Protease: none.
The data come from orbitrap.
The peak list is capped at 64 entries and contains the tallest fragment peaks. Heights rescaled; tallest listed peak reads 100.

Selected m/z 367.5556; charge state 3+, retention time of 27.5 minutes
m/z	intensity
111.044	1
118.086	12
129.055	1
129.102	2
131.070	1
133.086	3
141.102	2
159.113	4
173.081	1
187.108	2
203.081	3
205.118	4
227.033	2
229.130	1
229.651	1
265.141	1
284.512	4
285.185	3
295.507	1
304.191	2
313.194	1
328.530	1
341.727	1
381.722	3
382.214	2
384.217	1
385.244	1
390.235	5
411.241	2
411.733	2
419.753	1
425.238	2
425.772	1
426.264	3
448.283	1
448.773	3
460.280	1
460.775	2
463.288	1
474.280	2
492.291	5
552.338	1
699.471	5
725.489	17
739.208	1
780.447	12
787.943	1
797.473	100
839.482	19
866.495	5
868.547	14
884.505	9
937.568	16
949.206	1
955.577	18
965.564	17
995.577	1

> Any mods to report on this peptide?
No, none.

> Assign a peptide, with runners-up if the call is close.
QRRKLDVSV, almost certain, 99%

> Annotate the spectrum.
y1 (118.086), y2 (205.118), b4++ (285.185), b5++ (341.727), b6 (797.473), b7++ (448.773), b8++ (492.291), y2-H2O (187.108), y8-NH3 (955.577), b4-NH3 (552.338), b6-NH3 (780.447), b6-H2O++ (390.235), b8-H2O (965.564)

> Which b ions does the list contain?
b4, b5, b6, b7 and b8.